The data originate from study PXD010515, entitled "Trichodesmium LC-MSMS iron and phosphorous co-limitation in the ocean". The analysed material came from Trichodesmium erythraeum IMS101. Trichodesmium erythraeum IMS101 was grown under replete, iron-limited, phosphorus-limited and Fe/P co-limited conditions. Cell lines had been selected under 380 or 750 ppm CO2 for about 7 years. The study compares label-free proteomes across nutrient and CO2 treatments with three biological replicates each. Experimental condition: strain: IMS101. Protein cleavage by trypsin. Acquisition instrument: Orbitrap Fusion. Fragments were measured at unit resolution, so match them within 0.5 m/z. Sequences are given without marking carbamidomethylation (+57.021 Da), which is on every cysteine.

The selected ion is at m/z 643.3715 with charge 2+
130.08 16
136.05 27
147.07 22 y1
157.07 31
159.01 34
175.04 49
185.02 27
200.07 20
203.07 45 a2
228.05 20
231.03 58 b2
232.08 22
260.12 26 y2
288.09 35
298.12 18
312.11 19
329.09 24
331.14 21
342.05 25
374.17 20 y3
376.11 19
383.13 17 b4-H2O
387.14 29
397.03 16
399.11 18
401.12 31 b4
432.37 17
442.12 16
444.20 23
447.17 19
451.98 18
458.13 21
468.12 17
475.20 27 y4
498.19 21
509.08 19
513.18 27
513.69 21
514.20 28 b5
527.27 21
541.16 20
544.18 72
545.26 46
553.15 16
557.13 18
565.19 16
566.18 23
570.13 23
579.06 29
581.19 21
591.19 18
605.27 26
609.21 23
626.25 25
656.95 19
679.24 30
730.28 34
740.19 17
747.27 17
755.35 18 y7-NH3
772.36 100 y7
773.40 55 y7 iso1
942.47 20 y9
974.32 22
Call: TELGLPSLTNIK, 0.99
Modified residues: none; Chemical formula: C57H100N14O19; Intensity explained: 28%; Bonds covered: 8 of 11; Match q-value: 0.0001; Protein: ATPase (AAA+ superfamily)-like (Tery_3115, Q10ZS6); Position in protein: 802-813; Species: Trichodesmium erythraeum; Precursor neutral mass: 1284.728 Da; Residues whose order the peaks leave open: T1-E2, P6-L8